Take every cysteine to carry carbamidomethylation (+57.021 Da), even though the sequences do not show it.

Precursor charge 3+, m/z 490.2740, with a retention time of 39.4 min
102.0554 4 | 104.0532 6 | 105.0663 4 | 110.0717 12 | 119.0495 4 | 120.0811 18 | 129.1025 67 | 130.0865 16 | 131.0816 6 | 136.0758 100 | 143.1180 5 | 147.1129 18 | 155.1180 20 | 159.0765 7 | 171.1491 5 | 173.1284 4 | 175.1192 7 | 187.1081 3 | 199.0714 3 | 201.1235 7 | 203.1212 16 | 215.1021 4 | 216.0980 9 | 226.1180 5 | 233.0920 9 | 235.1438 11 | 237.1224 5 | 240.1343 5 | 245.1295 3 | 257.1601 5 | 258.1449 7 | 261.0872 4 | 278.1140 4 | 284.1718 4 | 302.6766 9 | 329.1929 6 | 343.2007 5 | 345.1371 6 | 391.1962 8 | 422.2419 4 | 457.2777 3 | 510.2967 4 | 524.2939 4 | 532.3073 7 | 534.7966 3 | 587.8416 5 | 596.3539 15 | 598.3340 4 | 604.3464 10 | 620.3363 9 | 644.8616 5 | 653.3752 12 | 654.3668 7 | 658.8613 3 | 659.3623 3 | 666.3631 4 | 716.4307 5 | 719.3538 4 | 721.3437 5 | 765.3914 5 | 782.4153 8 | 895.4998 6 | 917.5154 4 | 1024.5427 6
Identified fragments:
m/z 147.11: y1+
m/z 422.24: y3+
m/z 666.36: y5+
m/z 532.31: y8++
m/z 596.35: y9++
m/z 653.38: y10++
m/z 278.11: b2+
m/z 524.29: b8++
m/z 129.10: y1-H2O+
m/z 130.09: y1-NH3+
m/z 257.16: y2-H2O+
m/z 258.14: y2-NH3+
m/z 587.84: y9-NH3++
m/z 644.86: y10-NH3++
m/z 261.09: b2-NH3+
m/z 329.19: b5-H2O++
m/z 120.08: imm(F)
m/z 136.08: imm(Y)
Best match: YNKLRQPFFQK
How sure: confident
Calculated monoisotopic mass: 1467.7987 Da
Error: +1.0 ppm
Explained intensity: 51%
Backbone bonds with an ion: 6 of 10
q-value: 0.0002
Measured neutral mass: 1467.800 Da
Order not fixed by the main ion series: L4-Q6, P7-F8, F9-Q10

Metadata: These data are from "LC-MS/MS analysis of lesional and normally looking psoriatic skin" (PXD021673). Species of origin: Homo sapiens. The sample: material: healthy skin; clinical group: healthy volunteer. Digestion: trypsin. Acquisition: HCD on Q Exactive.